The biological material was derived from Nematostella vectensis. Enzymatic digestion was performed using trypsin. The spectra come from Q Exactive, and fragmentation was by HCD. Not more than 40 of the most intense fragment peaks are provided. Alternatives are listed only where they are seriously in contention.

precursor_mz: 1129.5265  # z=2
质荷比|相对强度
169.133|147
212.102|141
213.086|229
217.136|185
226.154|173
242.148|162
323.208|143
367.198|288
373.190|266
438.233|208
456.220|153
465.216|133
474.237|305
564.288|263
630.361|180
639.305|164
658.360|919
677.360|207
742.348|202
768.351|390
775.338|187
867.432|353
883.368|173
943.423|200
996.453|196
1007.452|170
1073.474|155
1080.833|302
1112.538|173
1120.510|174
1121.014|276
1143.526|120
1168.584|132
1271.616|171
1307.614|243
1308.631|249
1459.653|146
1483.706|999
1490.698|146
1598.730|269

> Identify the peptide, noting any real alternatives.
LMQTWDPDKFLDENSAGYK
Estimated confidence: confident, 99%
Other possibilities: -

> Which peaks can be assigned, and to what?
int(DP) (213.086), a2+ (217.136), y3+ (367.198), b3+ (373.190), y4+ (438.233), b4-H2O+ (456.220), b4+ (474.237), y6+ (639.305), y13++ (742.348), y7+ (768.351), b6+ (775.338), y8+ (883.368), y16++ (943.423), y9+ (996.453), y17++ (1007.452), prec-H2O++ (1120.510), prec-NH3++ (1121.014), y10+ (1143.526), y11+ (1271.616), y13+ (1483.706), b12+ (1490.698), y14+ (1598.730)

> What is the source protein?
Uncharacterized protein (NEMVEDRAFT_v1g238573, A7RIM6), residues 185 to 203.

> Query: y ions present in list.
y3, y4, y6, y7, y8, y9, y10, y11, y13, y14, y16 and y17.

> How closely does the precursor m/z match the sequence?
m/z (calc) = 1129.5253; error = +1.0 ppm.